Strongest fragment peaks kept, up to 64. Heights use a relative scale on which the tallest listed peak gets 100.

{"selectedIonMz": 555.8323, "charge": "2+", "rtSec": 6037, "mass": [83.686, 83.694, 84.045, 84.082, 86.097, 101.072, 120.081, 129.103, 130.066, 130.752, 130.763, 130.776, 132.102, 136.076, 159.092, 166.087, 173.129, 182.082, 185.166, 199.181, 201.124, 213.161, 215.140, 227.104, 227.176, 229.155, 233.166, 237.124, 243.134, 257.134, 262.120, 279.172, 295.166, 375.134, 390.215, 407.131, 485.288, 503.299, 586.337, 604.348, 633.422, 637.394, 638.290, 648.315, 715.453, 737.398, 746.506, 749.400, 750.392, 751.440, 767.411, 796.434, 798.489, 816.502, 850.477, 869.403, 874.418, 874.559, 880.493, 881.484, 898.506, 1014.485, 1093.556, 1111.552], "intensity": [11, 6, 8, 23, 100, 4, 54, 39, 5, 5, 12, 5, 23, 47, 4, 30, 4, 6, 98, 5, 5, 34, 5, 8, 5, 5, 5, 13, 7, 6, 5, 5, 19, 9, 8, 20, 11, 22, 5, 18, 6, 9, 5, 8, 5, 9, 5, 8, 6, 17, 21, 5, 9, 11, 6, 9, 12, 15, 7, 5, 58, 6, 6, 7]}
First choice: VLFNKLTYL
ID confidence: very strong, 99%
PTMs: none; Backbone bonds with an ion: 6 of 8; Protein match: Rab GTPase-activating protein 1-like (RABGAP1L, Q5R372); Position in protein: 129-137; Measured neutral mass: 1109.650 Da; Order taken from the database: V1-L2, K5-L6
Peak annotations:
m/z 132.10: y1
m/z 295.17: y2
m/z 637.39: y5
m/z 751.44: y6
m/z 898.51: y7
m/z 213.16: b2
m/z 715.45: b6
m/z 816.50: b7
m/z 880.49: y7-H2O
m/z 881.48: y7-NH3
m/z 798.49: b7-H2O
m/z 185.17: a2
m/z 215.14: internal LT
m/z 262.12: internal FN
m/z 390.22: internal FNK
m/z 503.30: internal LFNK
m/z 84.08: K-NH3 immonium
m/z 86.10: L/I immonium
m/z 120.08: F immonium
m/z 136.08: Y immonium

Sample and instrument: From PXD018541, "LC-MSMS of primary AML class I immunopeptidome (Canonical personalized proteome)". Species sampled: Homo sapiens. Sample conditions: material: xenograft tumor from NSG mouse; clinical group: acute myeloid leukemia; extract: MHC class I peptides. There was no protease digestion in this experiment. MS instrument: Q Exactive HF.